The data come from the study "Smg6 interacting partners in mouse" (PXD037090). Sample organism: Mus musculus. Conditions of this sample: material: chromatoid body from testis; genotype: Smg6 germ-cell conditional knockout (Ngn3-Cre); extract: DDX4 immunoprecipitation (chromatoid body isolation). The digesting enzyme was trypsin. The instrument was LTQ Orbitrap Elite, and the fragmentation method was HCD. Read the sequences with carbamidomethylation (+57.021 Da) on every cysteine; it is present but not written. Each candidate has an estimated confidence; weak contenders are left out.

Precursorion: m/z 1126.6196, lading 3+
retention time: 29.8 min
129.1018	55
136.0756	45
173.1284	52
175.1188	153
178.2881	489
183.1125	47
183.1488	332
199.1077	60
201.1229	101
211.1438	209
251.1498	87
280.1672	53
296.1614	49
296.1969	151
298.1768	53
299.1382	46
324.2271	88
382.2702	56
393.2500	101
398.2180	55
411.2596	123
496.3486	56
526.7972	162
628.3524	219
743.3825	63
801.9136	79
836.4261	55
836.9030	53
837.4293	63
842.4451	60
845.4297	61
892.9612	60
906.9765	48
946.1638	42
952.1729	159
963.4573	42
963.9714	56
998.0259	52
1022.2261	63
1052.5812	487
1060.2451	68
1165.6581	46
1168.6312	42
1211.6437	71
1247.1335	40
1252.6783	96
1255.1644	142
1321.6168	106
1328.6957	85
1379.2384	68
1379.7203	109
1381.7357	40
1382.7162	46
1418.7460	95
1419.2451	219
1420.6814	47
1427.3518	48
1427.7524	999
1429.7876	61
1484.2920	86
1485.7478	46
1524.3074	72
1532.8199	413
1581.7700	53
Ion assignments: y1 175.12 | y5 628.35 | y6 743.38 | y7 842.45 | y9 1052.58 | y9++ 526.80 | y10 1165.66 | y11 1252.68 | y12 1381.74 | y17++ 998.03 | y21++ 1211.64 | y22++ 1255.16 | y23++ 1328.70 | y24++ 1379.24 | y25++ 1427.75 | y26++ 1484.29 | y27++ 1532.82 | b2 201.12 | b4 411.26 | y25-H2O++ 1418.75 | y25-NH3++ 1419.25 | y27-NH3++ 1524.31 | b2-H2O 183.11 | b3-H2O 296.20 | b4-H2O 393.25 | a2 173.13 | LP-CO internal 183.15 | PT internal 199.11 | LP internal 211.14 | SLP-H2O internal 280.17 | SLP internal 298.18 | LPL internal 324.23
Putative peptide: ISLPLPTFSSLNLRETNLESLPLVDTHSKR 99%
Modifications: none | Formula: C150H249N41O47 | Calculated mass: 3376.8355 Da | Error: +0.4 ppm | Species: Mus musculus | Observed mass: 3376.837 Da